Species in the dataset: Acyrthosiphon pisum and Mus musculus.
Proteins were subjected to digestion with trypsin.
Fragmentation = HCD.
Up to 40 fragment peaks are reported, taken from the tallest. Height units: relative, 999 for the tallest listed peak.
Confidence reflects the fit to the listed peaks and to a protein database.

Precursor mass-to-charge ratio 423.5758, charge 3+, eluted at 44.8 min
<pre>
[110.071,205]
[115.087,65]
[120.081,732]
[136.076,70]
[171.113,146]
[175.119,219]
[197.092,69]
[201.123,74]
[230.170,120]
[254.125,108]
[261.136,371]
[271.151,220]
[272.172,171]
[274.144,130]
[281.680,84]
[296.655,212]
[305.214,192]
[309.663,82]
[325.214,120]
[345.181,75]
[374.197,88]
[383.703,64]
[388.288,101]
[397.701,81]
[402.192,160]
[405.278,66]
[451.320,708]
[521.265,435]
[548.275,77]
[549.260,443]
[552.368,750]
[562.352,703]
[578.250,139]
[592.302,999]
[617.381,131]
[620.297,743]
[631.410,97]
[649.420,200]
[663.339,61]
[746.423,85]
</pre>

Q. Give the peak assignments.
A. y1 +K(tmtpro) at 451.320, y2 +T at 552.368, y3 +P at 649.420, y3++ at 325.214, b3 +GGR at 271.151, b4 +M at 402.192, b5 +F at 549.260, b6 +A at 620.297, y3-H2O at 631.410, b3-NH3 at 254.125, a4 at 374.197, a5 at 521.265, a6 at 592.302, imm(F) at 120.081, tag ion at 305.214

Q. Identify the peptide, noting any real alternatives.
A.
1. GGRMFAPTK(tmtpro) [0.99]